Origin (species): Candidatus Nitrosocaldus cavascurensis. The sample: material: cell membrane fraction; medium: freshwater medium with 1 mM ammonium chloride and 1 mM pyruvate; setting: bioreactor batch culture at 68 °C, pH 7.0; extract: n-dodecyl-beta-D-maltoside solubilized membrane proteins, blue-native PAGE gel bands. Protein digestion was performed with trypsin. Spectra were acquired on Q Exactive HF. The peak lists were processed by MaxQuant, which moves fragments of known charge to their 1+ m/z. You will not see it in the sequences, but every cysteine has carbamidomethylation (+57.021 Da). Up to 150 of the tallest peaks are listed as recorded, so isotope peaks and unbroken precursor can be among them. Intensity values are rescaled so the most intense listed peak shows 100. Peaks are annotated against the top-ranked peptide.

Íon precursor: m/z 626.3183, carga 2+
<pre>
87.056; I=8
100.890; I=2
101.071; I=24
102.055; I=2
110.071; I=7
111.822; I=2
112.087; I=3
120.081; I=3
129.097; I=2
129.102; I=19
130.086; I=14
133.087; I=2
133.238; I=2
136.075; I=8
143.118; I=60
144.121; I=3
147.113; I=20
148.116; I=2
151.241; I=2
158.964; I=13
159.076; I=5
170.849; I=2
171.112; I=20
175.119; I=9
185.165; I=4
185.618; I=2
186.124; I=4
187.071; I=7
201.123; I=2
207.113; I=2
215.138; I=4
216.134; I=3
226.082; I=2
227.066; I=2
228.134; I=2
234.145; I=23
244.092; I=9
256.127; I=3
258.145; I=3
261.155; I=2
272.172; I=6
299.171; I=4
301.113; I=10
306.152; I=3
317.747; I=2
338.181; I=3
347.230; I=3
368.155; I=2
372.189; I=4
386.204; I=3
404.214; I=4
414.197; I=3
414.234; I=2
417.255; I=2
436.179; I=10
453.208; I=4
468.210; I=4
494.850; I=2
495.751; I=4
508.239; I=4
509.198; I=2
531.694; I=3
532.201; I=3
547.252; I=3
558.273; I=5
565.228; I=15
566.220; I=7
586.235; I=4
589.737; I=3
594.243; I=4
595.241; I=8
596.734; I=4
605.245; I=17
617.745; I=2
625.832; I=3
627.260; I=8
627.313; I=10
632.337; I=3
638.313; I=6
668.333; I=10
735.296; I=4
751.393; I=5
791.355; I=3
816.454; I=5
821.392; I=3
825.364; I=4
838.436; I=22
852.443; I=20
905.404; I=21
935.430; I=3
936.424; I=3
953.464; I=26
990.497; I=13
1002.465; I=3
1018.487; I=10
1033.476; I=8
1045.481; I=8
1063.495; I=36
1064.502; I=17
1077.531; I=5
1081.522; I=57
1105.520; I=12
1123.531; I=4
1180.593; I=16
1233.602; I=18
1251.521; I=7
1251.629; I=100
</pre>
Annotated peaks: 147.113 (y1 +K) | 234.145 (y2 +S) | 347.230 (y3 +L) | 816.454 (y8) | 953.464 (y9 +D(+21.98)) | 1081.522 (y10 +Q) | 1180.593 (y11 +V) | 171.112 (b2 +AV) | 299.171 (b3 +Q) | 436.179 (b4 +D(+21.98)) | 905.404 (b9) | 1018.487 (b10 +L) | 1105.520 (b11 +S) | 129.102 (y1-18) | 130.086 (y1-17) | 216.134 (y2-18) | 143.118 (a2) | 990.497 (a10) | 1077.531 (a11) | 1251.629 (precursor) | 87.056 (immonium N) | 101.071 (immonium Q) | 144.121 (a2 iso1) | 148.116 (y1 iso1)
Putative IDs:
1) AVQDGIANNLSK + a sodium ion in place of a proton (+21.982 Da) (site open) [high, 90%]
Species: Candidatus Nitrosocaldus